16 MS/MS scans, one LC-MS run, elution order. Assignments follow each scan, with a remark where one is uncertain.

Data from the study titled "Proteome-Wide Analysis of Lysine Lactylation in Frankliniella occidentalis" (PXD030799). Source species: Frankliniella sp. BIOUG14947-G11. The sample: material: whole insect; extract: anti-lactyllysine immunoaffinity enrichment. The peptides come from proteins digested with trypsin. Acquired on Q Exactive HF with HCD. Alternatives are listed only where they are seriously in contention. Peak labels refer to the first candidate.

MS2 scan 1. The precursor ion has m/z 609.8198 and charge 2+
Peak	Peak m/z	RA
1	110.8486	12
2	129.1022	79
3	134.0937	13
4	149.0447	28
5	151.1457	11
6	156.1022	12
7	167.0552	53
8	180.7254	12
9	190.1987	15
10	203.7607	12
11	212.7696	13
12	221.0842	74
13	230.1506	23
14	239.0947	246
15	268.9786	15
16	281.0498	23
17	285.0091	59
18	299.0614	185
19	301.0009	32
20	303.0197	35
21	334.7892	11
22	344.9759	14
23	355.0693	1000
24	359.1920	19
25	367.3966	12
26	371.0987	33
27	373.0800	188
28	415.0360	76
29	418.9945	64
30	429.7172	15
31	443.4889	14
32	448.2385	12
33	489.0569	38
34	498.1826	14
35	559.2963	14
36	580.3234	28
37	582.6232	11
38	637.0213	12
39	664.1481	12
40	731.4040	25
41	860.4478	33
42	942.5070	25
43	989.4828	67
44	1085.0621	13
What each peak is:
b2+ 230.1506
b3+ 359.1920
y8++ 559.2963
y5+ 731.4040
y6+ 860.4478
y7+ 989.4828
Peptide: TKEELDK[+72.0211]QR
Match confidence: tentative

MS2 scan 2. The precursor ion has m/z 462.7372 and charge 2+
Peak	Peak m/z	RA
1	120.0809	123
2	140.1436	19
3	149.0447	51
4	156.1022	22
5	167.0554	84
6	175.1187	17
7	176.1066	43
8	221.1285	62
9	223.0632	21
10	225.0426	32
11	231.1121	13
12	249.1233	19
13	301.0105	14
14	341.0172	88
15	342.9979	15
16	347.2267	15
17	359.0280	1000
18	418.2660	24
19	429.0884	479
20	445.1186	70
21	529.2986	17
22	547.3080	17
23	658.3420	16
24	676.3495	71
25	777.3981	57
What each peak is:
immonium F 120.0809
a2+ 221.1285
b2-H2O+ 231.1121
b2+ 249.1233
y2+ 347.2267
y3+ 418.2660
y4-H2O+ 529.2986
y4+ 547.3080
y5-H2O+ 658.3420
y5+ 676.3495
y6+ 777.3981
Peptide: FTEEAK[+72.0211]K
Match confidence: fair
Close rivals: FTEEAKK[+72.0211] (speculative)

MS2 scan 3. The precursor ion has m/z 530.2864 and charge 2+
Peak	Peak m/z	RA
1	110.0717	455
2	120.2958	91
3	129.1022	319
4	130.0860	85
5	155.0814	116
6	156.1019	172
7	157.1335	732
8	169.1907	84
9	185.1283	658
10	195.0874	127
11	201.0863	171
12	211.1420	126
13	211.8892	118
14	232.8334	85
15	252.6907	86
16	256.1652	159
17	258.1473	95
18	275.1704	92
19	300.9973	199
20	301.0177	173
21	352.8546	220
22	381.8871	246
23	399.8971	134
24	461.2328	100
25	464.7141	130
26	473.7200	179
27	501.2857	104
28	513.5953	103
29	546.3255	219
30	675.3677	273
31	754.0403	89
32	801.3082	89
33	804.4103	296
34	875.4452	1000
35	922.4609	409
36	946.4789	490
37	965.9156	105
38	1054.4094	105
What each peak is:
y1-H2O+ 129.1022
y1-NH3+ 130.0860
a2+ 157.1335
b2+ 185.1283
AE internal 201.0863
b3+ 256.1652
y2-NH3+ 258.1473
y2+ 275.1704
y4+ 546.3255
y5+ 675.3677
y6+ 804.4103
y7+ 875.4452
y8+ 946.4789
Peptide: LAAEEAK[+72.0211]QK
Match confidence: good

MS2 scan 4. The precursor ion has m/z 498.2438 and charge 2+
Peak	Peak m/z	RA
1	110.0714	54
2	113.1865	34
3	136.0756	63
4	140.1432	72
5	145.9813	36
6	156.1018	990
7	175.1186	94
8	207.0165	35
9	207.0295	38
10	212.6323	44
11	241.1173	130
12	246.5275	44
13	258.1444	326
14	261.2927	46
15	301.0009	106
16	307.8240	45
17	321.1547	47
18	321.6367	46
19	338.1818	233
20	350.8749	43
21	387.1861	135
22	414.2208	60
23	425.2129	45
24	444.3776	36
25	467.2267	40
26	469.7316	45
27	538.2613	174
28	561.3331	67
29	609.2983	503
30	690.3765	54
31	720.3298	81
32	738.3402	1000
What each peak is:
immonium Y 136.0756
y1+ 175.1186
b2-NH3+ 241.1173
b2+ 258.1444
y2-NH3+ 321.1547
y2+ 338.1818
b3+ 387.1861
y3+ 467.2267
y7++ 469.7316
y4+ 538.2613
y5+ 609.2983
y6-H2O+ 720.3298
y6+ 738.3402
Peptide: GK[+72.0211]EAAEYR
Match confidence: good

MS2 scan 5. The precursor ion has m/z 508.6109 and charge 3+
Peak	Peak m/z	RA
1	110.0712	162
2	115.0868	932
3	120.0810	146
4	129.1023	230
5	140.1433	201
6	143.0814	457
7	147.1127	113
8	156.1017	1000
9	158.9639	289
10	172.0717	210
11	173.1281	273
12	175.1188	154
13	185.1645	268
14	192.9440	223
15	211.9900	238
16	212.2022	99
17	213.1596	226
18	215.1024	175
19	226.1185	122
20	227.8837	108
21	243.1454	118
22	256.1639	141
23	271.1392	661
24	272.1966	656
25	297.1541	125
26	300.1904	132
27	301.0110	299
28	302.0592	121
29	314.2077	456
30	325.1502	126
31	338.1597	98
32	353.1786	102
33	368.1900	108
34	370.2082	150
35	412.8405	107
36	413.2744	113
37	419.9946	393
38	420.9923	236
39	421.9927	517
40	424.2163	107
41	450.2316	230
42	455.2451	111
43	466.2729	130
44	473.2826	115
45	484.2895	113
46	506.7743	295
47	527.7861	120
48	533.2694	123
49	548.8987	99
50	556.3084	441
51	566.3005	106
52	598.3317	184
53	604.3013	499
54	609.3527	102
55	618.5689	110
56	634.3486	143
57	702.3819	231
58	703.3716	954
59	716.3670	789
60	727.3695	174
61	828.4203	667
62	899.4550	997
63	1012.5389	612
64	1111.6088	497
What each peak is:
immonium H 110.0712
a2+ 115.0868
y1-H2O+ 129.1023
b2+ 143.0814
y1+ 147.1127
GVV internal 256.1639
NGV internal 271.1392
NGVV internal 370.2082
y7++ 450.2316
y3+ 484.2895
y8++ 506.7743
y9++ 556.3084
y4+ 598.3317
y11++ 634.3486
y5+ 727.3695
y6+ 828.4203
y7+ 899.4550
y8+ 1012.5389
y9+ 1111.6088
Peptide: AANGVVLATENK[+72.0211]HK
Match confidence: good

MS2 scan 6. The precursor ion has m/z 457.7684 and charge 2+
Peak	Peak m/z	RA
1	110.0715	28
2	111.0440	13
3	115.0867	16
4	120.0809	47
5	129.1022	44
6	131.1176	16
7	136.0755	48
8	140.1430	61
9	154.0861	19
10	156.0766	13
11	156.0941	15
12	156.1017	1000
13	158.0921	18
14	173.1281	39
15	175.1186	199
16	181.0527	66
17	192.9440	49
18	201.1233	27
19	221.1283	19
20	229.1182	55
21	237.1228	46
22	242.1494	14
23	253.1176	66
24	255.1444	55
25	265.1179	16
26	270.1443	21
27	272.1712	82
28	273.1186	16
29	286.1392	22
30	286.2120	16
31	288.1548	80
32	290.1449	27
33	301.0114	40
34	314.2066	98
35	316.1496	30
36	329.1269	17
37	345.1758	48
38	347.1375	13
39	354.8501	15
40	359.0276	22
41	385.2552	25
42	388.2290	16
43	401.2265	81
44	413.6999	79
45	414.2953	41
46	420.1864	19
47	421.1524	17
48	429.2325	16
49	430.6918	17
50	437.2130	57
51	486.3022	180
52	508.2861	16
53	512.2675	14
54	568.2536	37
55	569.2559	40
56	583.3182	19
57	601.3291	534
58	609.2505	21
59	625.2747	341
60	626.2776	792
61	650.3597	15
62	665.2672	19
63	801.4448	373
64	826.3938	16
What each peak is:
y1-NH3+ 158.0921
y1+ 175.1186
y2-NH3+ 255.1444
y2+ 272.1712
a2+ 286.2120
b2+ 314.2066
y3+ 385.2552
y6++ 401.2265
b3+ 429.2325
y4+ 486.3022
b4-H2O+ 512.2675
y5-H2O+ 583.3182
y5+ 601.3291
y6+ 801.4448
Peptide: IK[+72.0211]DTLPR
Match confidence: good

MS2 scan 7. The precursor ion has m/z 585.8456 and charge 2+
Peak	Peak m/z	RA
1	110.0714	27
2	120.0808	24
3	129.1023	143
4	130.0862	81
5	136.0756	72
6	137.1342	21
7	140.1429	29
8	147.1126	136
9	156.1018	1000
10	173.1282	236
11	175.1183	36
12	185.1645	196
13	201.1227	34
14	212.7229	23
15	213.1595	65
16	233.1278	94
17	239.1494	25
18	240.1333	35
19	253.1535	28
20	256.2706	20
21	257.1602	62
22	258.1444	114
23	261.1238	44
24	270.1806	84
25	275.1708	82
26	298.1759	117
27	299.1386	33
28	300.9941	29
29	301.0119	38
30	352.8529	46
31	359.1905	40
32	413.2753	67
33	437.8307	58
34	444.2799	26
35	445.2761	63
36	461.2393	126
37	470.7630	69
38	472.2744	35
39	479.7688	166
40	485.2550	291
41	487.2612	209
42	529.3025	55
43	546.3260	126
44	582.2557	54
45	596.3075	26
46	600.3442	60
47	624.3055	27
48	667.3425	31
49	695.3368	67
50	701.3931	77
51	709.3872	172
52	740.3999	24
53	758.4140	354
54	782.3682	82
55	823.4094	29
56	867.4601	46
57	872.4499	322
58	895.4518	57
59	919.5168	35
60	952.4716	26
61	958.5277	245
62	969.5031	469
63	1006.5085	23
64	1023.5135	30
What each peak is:
y1+ 175.1183
a2+ 185.1645
b2+ 213.1595
K[+72.0211]GT internal 359.1905
b3+ 413.2753
y8-H2O++ 470.7630
K[+72.0211]GTL internal 472.2744
y8++ 479.7688
y4+ 487.2612
y9++ 529.3025
y5+ 600.3442
y6+ 701.3931
y7-H2O+ 740.3999
y7+ 758.4140
y8+ 958.5277
Peptide: LVK[+72.0211]GTLPQSR
Match confidence: good

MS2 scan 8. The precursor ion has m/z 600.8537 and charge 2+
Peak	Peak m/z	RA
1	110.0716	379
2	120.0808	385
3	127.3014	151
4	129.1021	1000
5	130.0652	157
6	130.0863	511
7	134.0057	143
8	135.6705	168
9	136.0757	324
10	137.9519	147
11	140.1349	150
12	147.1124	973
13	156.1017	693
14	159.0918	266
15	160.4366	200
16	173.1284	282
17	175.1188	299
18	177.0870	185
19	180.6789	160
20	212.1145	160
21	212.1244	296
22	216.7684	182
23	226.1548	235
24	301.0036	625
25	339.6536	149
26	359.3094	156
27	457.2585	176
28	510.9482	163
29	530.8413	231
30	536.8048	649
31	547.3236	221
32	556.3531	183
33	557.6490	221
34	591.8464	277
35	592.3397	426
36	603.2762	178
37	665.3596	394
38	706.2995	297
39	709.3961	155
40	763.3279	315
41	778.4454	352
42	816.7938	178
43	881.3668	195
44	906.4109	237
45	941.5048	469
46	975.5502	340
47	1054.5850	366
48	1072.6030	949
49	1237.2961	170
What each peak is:
y1-H2O+ 129.1021
y1-NH3+ 130.0863
y1+ 147.1124
immonium W 159.0918
b2+ 226.1548
y8++ 536.8048
y4+ 547.3236
p-H2O++ 591.8464
p-NH3++ 592.3397
b7+ 941.5048
y7+ 975.5502
b8+ 1054.5850
y8+ 1072.6030
Peptide: KPEK[+72.0211]VTWLK
Match confidence: good

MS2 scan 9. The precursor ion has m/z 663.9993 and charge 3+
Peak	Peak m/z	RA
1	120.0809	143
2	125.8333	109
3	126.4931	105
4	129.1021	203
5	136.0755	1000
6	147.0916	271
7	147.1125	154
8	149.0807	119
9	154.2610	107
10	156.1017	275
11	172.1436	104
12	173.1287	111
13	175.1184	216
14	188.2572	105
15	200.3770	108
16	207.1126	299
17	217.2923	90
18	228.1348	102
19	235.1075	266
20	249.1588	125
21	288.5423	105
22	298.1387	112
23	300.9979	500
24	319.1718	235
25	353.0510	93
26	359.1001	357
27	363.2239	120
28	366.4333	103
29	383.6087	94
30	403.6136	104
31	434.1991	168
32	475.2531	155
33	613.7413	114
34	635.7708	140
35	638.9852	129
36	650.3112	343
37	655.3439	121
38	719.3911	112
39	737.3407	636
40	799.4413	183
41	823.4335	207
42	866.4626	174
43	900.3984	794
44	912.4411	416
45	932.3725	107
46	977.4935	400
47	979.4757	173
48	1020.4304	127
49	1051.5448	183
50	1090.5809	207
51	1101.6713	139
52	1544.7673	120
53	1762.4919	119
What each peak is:
immonium Y 136.0755
y1+ 175.1184
y3+ 319.1718
y4+ 434.1991
b9+ 977.4935
b10+ 1090.5809
Peptide: IKEAIDSGYIYSK[+86.0368]DGSR as its M+2 isotope
Match confidence: tentative

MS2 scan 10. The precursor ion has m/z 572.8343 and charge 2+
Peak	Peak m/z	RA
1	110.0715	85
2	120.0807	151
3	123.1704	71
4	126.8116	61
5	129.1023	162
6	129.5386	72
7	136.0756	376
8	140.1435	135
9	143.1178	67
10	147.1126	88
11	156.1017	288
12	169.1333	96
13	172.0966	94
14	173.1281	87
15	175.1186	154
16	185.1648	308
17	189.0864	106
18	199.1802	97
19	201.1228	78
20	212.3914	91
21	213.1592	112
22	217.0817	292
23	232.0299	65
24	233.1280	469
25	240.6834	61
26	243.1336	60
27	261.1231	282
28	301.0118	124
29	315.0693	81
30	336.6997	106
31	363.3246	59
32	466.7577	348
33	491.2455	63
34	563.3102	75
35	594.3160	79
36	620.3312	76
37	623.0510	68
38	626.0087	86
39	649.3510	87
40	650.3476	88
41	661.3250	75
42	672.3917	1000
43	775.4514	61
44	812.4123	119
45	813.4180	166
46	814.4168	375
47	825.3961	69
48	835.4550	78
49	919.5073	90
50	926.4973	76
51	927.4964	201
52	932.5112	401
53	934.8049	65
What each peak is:
y1-H2O+ 129.1023
immonium Y 136.0756
y1+ 147.1126
a2+ 185.1648
b2+ 213.1592
y5++ 336.6997
y7++ 466.7577
y5+ 672.3917
y6+ 835.4550
y7+ 932.5112
Peptide: IVPYPVEK[+72.0211]K
Match confidence: good

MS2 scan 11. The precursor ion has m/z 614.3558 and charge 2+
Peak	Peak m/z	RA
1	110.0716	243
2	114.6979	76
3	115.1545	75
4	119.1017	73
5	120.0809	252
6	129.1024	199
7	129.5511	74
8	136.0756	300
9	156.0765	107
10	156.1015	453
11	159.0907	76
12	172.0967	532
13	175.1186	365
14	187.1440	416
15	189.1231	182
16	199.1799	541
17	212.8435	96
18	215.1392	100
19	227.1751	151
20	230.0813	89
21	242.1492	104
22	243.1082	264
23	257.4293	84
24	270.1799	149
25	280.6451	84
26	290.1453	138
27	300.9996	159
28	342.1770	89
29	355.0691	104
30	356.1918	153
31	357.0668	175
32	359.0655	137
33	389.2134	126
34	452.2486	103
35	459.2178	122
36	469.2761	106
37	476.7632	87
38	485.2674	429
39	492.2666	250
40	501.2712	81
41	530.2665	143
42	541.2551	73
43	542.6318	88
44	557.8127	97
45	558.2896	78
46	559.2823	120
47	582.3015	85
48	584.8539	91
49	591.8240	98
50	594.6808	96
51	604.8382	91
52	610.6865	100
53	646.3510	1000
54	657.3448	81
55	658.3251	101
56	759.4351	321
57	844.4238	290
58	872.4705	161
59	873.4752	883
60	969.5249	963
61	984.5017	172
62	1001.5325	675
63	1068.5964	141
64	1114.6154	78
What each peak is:
y1+ 175.1186
a2+ 199.1799
b2+ 227.1751
y2+ 290.1453
LQN internal 356.1918
y3+ 389.2134
b4-NH3+ 452.2486
b4+ 469.2761
NLGK[+72.0211] internal 485.2674
y8-H2O++ 492.2666
y8++ 501.2712
y9++ 557.8127
y5+ 646.3510
y6+ 759.4351
y7+ 873.4752
y8-NH3+ 984.5017
y8+ 1001.5325
y9+ 1114.6154
Peptide: ILQNLGK[+72.0211]VDR
Match confidence: good

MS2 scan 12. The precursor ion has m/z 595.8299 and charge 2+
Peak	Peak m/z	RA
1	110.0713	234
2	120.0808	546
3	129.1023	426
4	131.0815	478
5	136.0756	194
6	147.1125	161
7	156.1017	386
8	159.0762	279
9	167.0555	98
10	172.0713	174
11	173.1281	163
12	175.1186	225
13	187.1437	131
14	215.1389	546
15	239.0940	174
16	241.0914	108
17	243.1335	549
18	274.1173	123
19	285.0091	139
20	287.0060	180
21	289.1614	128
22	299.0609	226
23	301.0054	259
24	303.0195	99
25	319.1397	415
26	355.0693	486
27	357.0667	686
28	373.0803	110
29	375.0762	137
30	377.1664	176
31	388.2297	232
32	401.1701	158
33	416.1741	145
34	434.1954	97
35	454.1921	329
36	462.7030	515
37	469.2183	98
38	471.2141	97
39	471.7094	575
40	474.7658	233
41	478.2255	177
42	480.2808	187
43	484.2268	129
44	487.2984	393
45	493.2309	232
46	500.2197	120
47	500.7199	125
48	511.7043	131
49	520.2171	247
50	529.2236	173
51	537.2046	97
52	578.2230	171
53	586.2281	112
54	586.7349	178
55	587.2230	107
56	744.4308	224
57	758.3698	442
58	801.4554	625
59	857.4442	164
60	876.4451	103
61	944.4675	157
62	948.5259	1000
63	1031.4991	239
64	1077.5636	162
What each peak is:
immonium F 120.0808
y1+ 175.1186
a2+ 215.1389
b2+ 243.1335
y2+ 289.1614
y3+ 388.2297
y8++ 474.7658
y4+ 487.2984
y6+ 744.4308
y7+ 801.4554
y8+ 948.5259
y9+ 1077.5636
Peptide: IEFGGK[+72.0211]VVNR
Match confidence: good

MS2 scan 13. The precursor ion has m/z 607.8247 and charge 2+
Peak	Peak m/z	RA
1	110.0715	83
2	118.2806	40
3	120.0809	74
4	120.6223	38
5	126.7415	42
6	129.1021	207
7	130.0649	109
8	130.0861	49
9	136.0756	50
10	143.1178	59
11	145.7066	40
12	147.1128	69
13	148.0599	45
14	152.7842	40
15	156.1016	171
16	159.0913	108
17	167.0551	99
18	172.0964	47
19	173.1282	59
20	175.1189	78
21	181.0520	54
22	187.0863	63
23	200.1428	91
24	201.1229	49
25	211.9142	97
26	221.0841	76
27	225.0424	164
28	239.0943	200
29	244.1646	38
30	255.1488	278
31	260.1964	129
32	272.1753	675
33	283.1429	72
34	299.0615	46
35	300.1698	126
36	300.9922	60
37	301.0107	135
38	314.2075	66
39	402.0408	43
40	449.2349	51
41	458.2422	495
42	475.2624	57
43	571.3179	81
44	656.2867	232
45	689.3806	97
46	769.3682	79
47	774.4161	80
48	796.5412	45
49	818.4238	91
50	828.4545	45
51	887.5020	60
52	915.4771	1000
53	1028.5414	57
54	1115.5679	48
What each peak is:
y1-H2O+ 129.1021
y1-NH3+ 130.0861
y1+ 147.1128
immonium W 159.0913
y2+ 260.1964
a2+ 272.1753
b2+ 300.1698
y7-H2O++ 449.2349
y7++ 458.2422
PENK[+72.0211]D internal 656.2867
y5+ 689.3806
PENK[+72.0211]DL internal 769.3682
y6+ 818.4238
y7+ 915.4771
Peptide: WLPENK[+72.0211]DLK
Match confidence: good

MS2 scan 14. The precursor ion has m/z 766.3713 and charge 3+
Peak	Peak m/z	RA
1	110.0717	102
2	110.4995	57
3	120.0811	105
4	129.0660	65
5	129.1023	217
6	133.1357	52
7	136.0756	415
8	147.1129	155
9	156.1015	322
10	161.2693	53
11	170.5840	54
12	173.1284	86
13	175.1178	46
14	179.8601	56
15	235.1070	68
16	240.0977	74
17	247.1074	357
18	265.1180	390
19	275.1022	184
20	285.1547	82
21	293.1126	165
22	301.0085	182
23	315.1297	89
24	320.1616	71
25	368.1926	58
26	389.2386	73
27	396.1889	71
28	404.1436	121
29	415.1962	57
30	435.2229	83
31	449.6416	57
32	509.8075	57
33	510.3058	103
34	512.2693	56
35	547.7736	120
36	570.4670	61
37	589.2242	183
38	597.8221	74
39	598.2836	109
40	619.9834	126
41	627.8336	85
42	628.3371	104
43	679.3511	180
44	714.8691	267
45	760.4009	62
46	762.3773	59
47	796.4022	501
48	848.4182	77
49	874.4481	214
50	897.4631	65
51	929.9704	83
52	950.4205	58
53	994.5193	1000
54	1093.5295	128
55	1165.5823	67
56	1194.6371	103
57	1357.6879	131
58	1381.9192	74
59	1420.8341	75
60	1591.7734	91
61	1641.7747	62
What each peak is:
immonium H 110.0717
y1-H2O+ 129.1023
immonium Y 136.0756
y1+ 147.1129
YA internal 235.1070
a2+ 265.1180
b2-H2O+ 275.1022
QGV internal 285.1547
b2+ 293.1126
EQG internal 315.1297
GVY internal 320.1616
y3+ 389.2386
b3-H2O+ 404.1436
AYK[+72.0211] internal 435.2229
b5-H2O+ 589.2242
y9++ 597.8221
YAYK[+72.0211] internal 598.2836
y10++ 679.3511
y11++ 714.8691
y6+ 760.4009
y12++ 796.4022
y14++ 874.4481
y7+ 897.4631
y15-NH3++ 929.9704
y8+ 994.5193
y9+ 1194.6371
y10+ 1357.6879
Peptide: EYEQGVYAYK[+72.0211]PHIEELEK
Match confidence: good

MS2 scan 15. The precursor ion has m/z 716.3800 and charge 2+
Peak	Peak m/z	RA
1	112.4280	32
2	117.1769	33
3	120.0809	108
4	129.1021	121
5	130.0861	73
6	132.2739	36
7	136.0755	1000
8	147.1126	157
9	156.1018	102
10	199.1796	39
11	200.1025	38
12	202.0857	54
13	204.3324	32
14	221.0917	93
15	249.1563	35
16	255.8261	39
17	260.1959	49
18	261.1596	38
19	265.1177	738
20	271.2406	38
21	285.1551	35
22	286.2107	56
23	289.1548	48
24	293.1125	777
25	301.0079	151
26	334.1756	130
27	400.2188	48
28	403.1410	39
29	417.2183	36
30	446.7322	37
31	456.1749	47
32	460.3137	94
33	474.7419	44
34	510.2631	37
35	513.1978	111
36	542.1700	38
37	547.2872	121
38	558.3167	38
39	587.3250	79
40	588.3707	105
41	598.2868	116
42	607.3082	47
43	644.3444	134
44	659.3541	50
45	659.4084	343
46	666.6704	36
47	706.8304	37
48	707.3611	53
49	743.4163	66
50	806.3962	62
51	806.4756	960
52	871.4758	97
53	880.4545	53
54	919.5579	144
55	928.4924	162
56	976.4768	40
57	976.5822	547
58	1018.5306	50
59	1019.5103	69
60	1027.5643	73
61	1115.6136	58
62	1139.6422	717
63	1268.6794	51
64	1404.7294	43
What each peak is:
immonium F 120.0809
y1-H2O+ 129.1021
y1-NH3+ 130.0861
immonium Y 136.0755
y1+ 147.1126
AQ internal 200.1025
YG internal 221.0917
y2+ 260.1959
IF internal 261.1596
a2+ 265.1177
b2+ 293.1125
YGI internal 334.1756
AQK[+72.0211] internal 400.2188
b3+ 456.1749
y3+ 460.3137
b4+ 513.1978
FAQK[+72.0211] internal 547.2872
y4+ 588.3707
y5+ 659.4084
y6+ 806.4756
y7+ 919.5579
y8+ 976.5822
y9+ 1139.6422
y10+ 1268.6794
Peptide: YEYGIFAQK[+72.0211]IK
Match confidence: good

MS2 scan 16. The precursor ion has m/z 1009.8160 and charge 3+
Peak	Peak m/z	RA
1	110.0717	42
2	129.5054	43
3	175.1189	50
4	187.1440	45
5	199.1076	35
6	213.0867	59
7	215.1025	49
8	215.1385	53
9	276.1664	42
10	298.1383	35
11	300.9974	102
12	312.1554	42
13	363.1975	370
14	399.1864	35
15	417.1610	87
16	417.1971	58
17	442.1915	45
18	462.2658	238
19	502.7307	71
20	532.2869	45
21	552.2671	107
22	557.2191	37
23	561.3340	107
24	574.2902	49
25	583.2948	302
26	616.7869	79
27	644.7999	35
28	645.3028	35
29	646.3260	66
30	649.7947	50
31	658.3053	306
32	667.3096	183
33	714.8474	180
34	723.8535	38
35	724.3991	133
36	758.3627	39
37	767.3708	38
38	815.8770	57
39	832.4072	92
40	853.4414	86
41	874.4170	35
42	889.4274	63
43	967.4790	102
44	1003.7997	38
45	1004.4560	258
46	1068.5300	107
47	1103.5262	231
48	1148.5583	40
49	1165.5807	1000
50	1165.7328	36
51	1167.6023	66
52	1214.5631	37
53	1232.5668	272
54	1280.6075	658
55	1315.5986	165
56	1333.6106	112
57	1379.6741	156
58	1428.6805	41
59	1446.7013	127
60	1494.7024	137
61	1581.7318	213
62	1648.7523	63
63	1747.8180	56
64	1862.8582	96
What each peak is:
immonium H 110.0717
y1+ 175.1189
TL-CO internal 187.1440
PT internal 199.1076
DP internal 213.0867
DV internal 215.1025
TL internal 215.1385
y2+ 276.1664
VDP internal 312.1554
y3+ 363.1975
SDVD internal 417.1610
TLSD internal 417.1971
PTNE internal 442.1915
y4+ 462.2658
b8++ 502.7307
b4+ 532.2869
b9++ 552.2671
y5+ 561.3340
y10-H2O++ 574.2902
y10++ 583.2948
b10++ 616.7869
b5+ 646.3260
b11-H2O++ 658.3053
b11++ 667.3096
b12-H2O++ 714.8474
b12++ 723.8535
y6+ 724.3991
b13-H2O++ 758.3627
b13++ 767.3708
b14-H2O++ 815.8770
b6+ 832.4072
y7+ 853.4414
b15++ 874.4170
b7+ 889.4274
y8+ 967.4790
p-H2O+++ 1003.7997
b8+ 1004.4560
y9+ 1068.5300
b9+ 1103.5262
y10-NH3+ 1148.5583
y10+ 1165.5807
b10-H2O+ 1214.5631
b10+ 1232.5668
y11+ 1280.6075
b11-H2O+ 1315.5986
b11+ 1333.6106
y12+ 1379.6741
b12-H2O+ 1428.6805
b12+ 1446.7013
y13+ 1494.7024
y14+ 1581.7318
b14+ 1648.7523
b15+ 1747.8180
b16+ 1862.8582
Peptide: HPPK[+72.0211]NWGDVETLSDVDPTNEYVVSTR
Match confidence: good